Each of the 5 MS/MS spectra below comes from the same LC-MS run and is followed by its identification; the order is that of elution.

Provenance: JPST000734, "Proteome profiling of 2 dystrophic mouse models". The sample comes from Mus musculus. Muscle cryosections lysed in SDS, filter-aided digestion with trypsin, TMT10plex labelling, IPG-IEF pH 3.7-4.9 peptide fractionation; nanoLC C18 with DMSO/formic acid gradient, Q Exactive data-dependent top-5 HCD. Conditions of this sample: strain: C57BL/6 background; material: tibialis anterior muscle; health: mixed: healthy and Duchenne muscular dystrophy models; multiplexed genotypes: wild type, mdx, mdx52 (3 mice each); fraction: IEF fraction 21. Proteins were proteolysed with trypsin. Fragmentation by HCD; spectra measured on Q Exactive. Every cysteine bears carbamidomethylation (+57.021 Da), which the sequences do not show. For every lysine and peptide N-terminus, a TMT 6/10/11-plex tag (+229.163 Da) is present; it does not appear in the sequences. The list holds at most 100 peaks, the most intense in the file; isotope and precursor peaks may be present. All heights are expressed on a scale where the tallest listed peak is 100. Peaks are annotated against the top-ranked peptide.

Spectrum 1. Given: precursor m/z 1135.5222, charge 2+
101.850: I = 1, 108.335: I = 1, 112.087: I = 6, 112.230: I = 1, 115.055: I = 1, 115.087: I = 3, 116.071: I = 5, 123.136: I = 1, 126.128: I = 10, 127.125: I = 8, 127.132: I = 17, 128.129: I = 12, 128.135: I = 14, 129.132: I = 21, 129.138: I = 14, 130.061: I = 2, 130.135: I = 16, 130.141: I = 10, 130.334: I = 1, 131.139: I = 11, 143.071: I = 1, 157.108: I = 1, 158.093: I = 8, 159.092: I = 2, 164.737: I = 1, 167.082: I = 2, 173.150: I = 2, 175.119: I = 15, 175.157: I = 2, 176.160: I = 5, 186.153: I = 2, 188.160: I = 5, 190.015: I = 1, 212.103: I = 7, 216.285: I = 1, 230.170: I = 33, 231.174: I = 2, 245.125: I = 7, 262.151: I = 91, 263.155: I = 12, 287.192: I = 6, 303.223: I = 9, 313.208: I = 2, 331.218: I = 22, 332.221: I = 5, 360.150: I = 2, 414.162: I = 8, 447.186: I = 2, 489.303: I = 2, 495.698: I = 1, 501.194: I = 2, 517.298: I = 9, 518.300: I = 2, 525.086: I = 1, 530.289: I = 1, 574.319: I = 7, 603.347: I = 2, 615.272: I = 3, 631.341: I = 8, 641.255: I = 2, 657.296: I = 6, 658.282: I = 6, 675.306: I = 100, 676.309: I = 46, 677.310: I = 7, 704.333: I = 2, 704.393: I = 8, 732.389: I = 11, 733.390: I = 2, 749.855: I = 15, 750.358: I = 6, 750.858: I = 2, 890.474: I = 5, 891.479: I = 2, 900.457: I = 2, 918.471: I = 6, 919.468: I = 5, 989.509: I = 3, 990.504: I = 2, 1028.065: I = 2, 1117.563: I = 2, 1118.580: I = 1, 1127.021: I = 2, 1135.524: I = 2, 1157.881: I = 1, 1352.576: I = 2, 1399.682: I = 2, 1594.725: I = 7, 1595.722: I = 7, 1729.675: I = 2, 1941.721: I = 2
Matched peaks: R-NH3 immonium = 112.087, reporter ion = 126.128, reporter ion = 127.125, reporter ion = 127.132, reporter ion = 128.129, reporter ion = 128.135, reporter ion = 129.132, reporter ion = 129.138, reporter ion = 130.135, reporter ion = 130.141, reporter ion = 131.139, y1-H2O = 157.108, y1-NH3 = 158.093, W immonium = 159.092, y1 = 175.119, PN internal = 212.103, tag ion = 230.170, tag ion isotope = 231.174, y2-NH3 = 245.125, y2 = 262.151, y2 isotope = 263.155, a1 = 303.223, b1 = 331.218, b1 isotope = 332.221, y3-NH3 = 360.150, SDPN internal = 414.162, y4-NH3 = 447.186, a2 = 489.303, PNSDS internal = 501.194, b2 = 517.298, b2 isotope = 518.300, b3 = 574.319, a4 = 603.347, b4 = 631.341, y6-H2O = 657.296, y6-NH3 = 658.282, y6 = 675.306, y6 isotope = 676.309, y6 2nd isotope = 677.310, a5 = 704.393, b5 = 732.389, b5 isotope = 733.390, a6 = 890.474, a6 isotope = 891.479, b6-H2O = 900.457, b6 = 918.471, b6 isotope = 919.468, b7 = 989.509, b7 isotope = 990.504, b8 = 1117.563, b13 = 1594.725, b13 isotope = 1595.722
Call: TWGGTWAQTSSSDPNSDSR as its M+1 isotope
Confidence in the match: 0.99
Bond coverage: 11 of 18; Stretches of unproven order: T9-D13, P14-D17

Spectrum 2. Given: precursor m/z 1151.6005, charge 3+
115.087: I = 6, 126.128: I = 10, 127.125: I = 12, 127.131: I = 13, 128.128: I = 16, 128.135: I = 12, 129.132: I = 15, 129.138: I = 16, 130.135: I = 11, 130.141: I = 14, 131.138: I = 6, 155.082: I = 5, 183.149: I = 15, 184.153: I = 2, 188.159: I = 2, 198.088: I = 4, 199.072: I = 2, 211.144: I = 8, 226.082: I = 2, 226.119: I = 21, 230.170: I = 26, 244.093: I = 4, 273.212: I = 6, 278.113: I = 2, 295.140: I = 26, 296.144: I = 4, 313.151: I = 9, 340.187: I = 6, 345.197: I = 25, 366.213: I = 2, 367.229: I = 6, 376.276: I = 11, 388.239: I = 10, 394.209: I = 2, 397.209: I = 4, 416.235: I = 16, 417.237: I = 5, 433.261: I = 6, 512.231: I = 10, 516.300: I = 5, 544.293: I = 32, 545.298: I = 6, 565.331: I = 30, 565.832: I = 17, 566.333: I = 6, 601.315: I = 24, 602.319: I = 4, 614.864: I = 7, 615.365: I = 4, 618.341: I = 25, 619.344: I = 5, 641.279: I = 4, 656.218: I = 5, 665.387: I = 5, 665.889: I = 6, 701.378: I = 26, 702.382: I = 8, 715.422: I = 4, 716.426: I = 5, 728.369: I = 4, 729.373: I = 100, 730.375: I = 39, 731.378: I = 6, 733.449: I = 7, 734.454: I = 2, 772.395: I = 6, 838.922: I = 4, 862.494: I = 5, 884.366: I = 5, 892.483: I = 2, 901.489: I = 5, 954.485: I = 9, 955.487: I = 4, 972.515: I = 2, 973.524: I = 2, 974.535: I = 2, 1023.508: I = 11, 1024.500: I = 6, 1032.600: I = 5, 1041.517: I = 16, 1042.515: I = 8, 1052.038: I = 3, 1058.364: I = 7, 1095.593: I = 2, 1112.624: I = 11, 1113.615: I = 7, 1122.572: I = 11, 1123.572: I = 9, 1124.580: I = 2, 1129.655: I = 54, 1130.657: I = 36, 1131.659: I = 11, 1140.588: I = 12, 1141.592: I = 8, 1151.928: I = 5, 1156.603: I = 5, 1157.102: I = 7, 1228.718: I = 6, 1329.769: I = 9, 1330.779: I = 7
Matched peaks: reporter ion = 126.128, reporter ion = 127.125, reporter ion = 127.131, reporter ion = 128.128, reporter ion = 128.135, reporter ion = 129.132, reporter ion = 129.138, reporter ion = 130.135, reporter ion = 130.141, reporter ion = 131.138, PG internal = 155.082, PI-CO internal = 183.149, PI-CO internal isotope = 184.153, PI internal = 211.144, EN-H2O internal = 226.082, QP internal = 226.119, tag ion = 230.170, EN internal = 244.093, PQS-H2O internal = 295.140, PQS-H2O internal isotope = 296.144, PQS internal = 313.151, PIE internal = 340.187, b1 = 345.197, y4²⁺ = 367.229, y1 = 376.276, a2 = 388.239, PIEG internal = 397.209, b2 = 416.235, b2 isotope = 417.237, PIEGD internal = 512.231, a3 = 516.300, b3 = 544.293, b3 isotope = 545.298, y8²⁺ = 565.331, y8²⁺ isotope = 565.832, y8²⁺ 2nd isotope = 566.333, b4 = 601.315, b4 isotope = 602.319, y9²⁺ = 614.864, y9²⁺ isotope = 615.365, PIEGDE internal = 641.279, y10²⁺ = 665.387, y10²⁺ isotope = 665.889, a5 = 701.378, a5 isotope = 702.382, y4-NH3 = 716.426, b5 = 729.373, b5 isotope = 730.375, b5 2nd isotope = 731.378, y4 = 733.449, y4 isotope = 734.454, y5 = 862.494, b7 = 954.485, b7 isotope = 955.487, b8-H2O = 1023.508, y7 = 1032.600, b8 = 1041.517, b8 isotope = 1042.515, y8-NH3 = 1112.624, b9-H2O = 1122.572, b9-H2O isotope = 1123.572, b9-H2O 2nd isotope = 1124.580, y8 = 1129.655, y8 isotope = 1130.657, y8 2nd isotope = 1131.659, b9 = 1140.588, b9 isotope = 1141.592, y19²⁺ = 1156.603, y19²⁺ isotope = 1157.102, y9 = 1228.718, y10 = 1329.769, y10 isotope = 1330.779
Call: DAQGQPQSVPIEGDENEVTVPGLESNRK as its M+1 isotope
Confidence in the match: 0.99
Bond coverage: 15 of 27; Stretches of unproven order: P6-Q7, P10-V18, G22-L23, S25-R27

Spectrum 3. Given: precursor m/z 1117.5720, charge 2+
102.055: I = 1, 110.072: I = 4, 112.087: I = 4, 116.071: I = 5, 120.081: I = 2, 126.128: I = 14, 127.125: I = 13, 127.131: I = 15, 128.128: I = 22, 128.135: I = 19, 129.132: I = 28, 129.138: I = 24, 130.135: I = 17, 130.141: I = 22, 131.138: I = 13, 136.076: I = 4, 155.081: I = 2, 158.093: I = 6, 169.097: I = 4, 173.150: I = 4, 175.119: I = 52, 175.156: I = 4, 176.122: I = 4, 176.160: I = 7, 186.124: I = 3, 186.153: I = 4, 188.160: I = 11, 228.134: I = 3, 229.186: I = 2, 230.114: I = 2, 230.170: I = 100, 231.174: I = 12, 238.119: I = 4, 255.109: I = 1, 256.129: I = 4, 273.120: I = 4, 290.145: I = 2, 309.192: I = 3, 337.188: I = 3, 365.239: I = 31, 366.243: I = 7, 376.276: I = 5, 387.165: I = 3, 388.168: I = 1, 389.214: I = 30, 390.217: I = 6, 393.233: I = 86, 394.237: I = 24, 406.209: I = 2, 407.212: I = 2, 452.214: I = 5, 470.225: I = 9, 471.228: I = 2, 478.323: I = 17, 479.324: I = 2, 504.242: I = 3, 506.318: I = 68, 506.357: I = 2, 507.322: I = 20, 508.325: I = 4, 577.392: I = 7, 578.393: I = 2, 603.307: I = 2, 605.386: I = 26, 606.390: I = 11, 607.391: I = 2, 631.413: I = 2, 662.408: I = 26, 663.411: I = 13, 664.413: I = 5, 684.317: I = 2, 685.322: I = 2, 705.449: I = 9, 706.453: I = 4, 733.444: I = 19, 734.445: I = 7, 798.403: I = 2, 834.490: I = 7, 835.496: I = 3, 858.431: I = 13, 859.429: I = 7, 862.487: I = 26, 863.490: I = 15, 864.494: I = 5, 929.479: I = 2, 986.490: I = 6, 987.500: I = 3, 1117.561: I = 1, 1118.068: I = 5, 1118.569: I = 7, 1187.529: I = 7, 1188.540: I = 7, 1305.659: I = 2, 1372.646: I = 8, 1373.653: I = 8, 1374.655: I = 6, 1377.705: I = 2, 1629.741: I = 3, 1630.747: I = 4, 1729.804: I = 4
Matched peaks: E immonium = 102.055, R-NH3 immonium = 112.087, reporter ion = 126.128, reporter ion = 127.125, reporter ion = 127.131, reporter ion = 128.128, reporter ion = 128.135, reporter ion = 129.132, reporter ion = 129.138, reporter ion = 130.135, reporter ion = 130.141, reporter ion = 131.138, Y immonium = 136.076, PG internal = 155.081, y1-NH3 = 158.093, PA internal = 169.097, y1 = 175.119, y1 isotope = 176.122, VGA internal = 228.134, tag ion = 230.170, tag ion isotope = 231.174, PGT-H2O internal = 238.119, PGT internal = 256.129, y2-NH3 = 273.120, y2 = 290.145, a1 = 365.239, a1 isotope = 366.243, PAW(diox) internal = 387.165, PAW(diox) internal isotope = 388.168, y3 = 389.214, y3 isotope = 390.217, b1 = 393.233, b1 isotope = 394.237, PGTVD internal = 470.225, PGTVD internal isotope = 471.228, a2 = 478.323, a2 isotope = 479.324, y4 = 504.242, b2 = 506.318, b2 isotope = 507.322, b2 2nd isotope = 508.325, a3 = 577.392, a3 isotope = 578.393, y5 = 603.307, b3 = 605.386, b3 isotope = 606.390, b3 2nd isotope = 607.391, b4 = 662.408, b4 isotope = 663.411, b4 2nd isotope = 664.413, a5 = 705.449, a5 isotope = 706.453, b5 = 733.444, b5 isotope = 734.445, a6 = 834.490, a6 isotope = 835.496, y8 = 858.431, y8 isotope = 859.429, b6 = 862.487, b6 isotope = 863.490, b6 2nd isotope = 864.494, y10 = 986.490, y10 isotope = 987.500, p²⁺ = 1117.561, y11-NH3 = 1187.529, y11-NH3 isotope = 1188.540, b10 = 1305.659, y13 = 1372.646, y13 isotope = 1373.653, y13 2nd isotope = 1374.655, y16 = 1629.741, y16 isotope = 1630.747
Call: YLVGAEPAW(diox)GAPGTVDVDR
Confidence in the match: 0.90
Error: +3.4 ppm; Bond coverage: 14 of 18; Stretches of unproven order: P7-W9, P12-T14

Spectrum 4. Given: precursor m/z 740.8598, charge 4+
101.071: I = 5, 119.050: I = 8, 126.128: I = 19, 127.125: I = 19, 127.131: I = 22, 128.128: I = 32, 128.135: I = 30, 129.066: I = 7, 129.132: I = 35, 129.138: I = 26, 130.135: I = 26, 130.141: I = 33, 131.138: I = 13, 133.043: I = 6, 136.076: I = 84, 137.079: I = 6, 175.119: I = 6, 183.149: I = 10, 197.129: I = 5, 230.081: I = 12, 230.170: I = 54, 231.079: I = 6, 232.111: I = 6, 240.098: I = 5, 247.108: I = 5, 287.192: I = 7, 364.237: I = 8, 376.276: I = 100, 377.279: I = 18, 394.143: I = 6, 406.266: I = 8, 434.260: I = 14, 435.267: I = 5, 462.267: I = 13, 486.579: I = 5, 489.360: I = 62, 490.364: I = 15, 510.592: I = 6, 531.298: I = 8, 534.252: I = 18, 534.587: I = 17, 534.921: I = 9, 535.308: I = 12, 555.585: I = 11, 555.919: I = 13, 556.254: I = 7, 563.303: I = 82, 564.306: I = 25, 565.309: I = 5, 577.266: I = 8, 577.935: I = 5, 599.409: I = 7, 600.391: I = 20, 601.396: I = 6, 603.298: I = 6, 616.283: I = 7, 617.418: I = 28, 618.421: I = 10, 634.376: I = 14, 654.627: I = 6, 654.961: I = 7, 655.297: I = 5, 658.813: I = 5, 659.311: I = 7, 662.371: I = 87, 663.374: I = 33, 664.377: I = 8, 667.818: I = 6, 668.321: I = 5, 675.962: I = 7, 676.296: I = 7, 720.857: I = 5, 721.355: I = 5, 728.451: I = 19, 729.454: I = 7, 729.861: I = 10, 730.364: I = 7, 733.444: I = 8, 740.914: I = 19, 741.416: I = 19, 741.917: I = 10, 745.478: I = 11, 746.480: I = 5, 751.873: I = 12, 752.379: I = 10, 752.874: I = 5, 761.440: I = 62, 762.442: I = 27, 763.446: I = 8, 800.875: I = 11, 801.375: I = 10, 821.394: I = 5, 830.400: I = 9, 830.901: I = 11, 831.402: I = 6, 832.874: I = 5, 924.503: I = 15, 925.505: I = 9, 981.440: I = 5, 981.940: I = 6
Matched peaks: Q immonium = 101.071, reporter ion = 126.128, reporter ion = 127.125, reporter ion = 127.131, reporter ion = 128.128, reporter ion = 128.135, reporter ion = 129.132, reporter ion = 129.138, reporter ion = 130.135, reporter ion = 130.141, reporter ion = 131.138, C(cam) immonium = 133.043, Y immonium = 136.076, Y immonium isotope = 137.079, tag ion = 230.170, b1 = 287.192, y1 = 376.276, y1 isotope = 377.279, a2 = 406.266, b2 = 434.260, b2 isotope = 435.267, y2 = 489.360, y2 isotope = 490.364, a3 = 535.308, b3 = 563.303, b3 isotope = 564.306, b3 2nd isotope = 565.309, y3-H2O = 599.409, y3-NH3 = 600.391, y3-NH3 isotope = 601.396, y3 = 617.418, y3 isotope = 618.421, a4 = 634.376, y8-H2O²⁺ = 658.813, y8-NH3²⁺ = 659.311, b4 = 662.371, b4 isotope = 663.374, b4 2nd isotope = 664.377, y8²⁺ = 667.818, y8²⁺ isotope = 668.321, y4-NH3 = 728.451, y4-NH3 isotope = 729.454, a5 = 733.444, y4 = 745.478, y4 isotope = 746.480, b5 = 761.440, b5 isotope = 762.442, b5 2nd isotope = 763.446, y11-H2O²⁺ = 821.394, y11²⁺ = 830.400, y11²⁺ isotope = 830.901, y11²⁺ 2nd isotope = 831.402, b6 = 924.503, b6 isotope = 925.505
Call: GFEVVYM(ox)TEPIDEYCVQQLK + a calcium ion in place of two protons (+37.947 Da) (site open)
Confidence in the match: 0.85

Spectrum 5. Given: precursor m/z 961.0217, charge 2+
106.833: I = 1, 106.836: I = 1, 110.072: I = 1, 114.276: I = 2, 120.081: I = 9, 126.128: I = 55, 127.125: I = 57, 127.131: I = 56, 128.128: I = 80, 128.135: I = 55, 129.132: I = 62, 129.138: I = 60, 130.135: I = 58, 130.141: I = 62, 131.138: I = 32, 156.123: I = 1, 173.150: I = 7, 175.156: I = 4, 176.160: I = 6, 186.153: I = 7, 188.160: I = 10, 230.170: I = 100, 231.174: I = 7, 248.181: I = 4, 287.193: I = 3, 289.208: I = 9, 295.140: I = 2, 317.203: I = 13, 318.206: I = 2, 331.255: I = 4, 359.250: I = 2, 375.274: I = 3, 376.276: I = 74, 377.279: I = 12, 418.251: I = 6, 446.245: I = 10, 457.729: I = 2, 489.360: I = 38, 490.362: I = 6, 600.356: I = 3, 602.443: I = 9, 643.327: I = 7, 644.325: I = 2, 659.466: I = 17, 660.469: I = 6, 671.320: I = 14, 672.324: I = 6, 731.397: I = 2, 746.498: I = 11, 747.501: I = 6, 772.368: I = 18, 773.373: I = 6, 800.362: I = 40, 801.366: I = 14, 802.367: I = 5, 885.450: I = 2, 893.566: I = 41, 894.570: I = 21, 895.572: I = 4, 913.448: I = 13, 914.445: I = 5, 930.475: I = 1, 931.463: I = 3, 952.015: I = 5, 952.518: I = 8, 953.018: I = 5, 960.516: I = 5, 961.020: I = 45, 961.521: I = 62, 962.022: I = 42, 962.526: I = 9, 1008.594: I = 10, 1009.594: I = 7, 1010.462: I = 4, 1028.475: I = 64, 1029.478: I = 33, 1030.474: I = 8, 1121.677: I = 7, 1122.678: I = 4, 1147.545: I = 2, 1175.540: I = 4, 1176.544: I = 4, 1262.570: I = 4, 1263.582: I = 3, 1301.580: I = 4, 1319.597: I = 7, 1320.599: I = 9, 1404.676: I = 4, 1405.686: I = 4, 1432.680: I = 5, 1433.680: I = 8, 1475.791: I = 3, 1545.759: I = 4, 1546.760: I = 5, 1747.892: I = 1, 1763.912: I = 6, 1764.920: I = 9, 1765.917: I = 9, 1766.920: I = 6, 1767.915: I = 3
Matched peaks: F immonium = 120.081, reporter ion = 126.128, reporter ion = 127.125, reporter ion = 127.131, reporter ion = 128.128, reporter ion = 128.135, reporter ion = 129.132, reporter ion = 129.138, reporter ion = 130.135, reporter ion = 130.141, reporter ion = 131.138, tag ion = 230.170, tag ion isotope = 231.174, a1 = 289.208, b1 = 317.203, b1 isotope = 318.206, y1-NH3 = 359.250, y1 = 376.276, y1 isotope = 377.279, a2 = 418.251, b2 = 446.245, y2 = 489.360, y2 isotope = 490.362, y3 = 602.443, a5 = 643.327, a5 isotope = 644.325, y4 = 659.466, y4 isotope = 660.469, b5 = 671.320, b5 isotope = 672.324, y5 = 746.498, y5 isotope = 747.501, a6 = 772.368, a6 isotope = 773.373, b6 = 800.362, b6 isotope = 801.366, b6 2nd isotope = 802.367, a7 = 885.450, y6 = 893.566, y6 isotope = 894.570, y6 2nd isotope = 895.572, b7 = 913.448, b7 isotope = 914.445, p-H2O²⁺ = 952.015, p-H2O²⁺ isotope = 952.518, p-H2O²⁺ 2nd isotope = 953.018, p²⁺ = 961.020, p²⁺ isotope = 961.521, p²⁺ 2nd isotope = 962.022, p²⁺ 3rd isotope = 962.526, y7 = 1008.594, y7 isotope = 1009.594, b8-H2O = 1010.462, b8 = 1028.475, b8 isotope = 1029.478, b8 2nd isotope = 1030.474, y8 = 1121.677, y8 isotope = 1122.678, a9 = 1147.545, b9 = 1175.540, b9 isotope = 1176.544, b10 = 1262.570, b10 isotope = 1263.582, b11-H2O = 1301.580, b11 = 1319.597, b11 isotope = 1320.599, a12 = 1404.676, a12 isotope = 1405.686, b12 = 1432.680, b12 isotope = 1433.680, y12 = 1475.791, b13 = 1545.759, b13 isotope = 1546.760
Call: SED(-h2o)AGELDFSGLLK
Confidence in the match: 0.85
Error: +2.2 ppm; Bond coverage: 11 of 13; Stretches of unproven order: D3-G5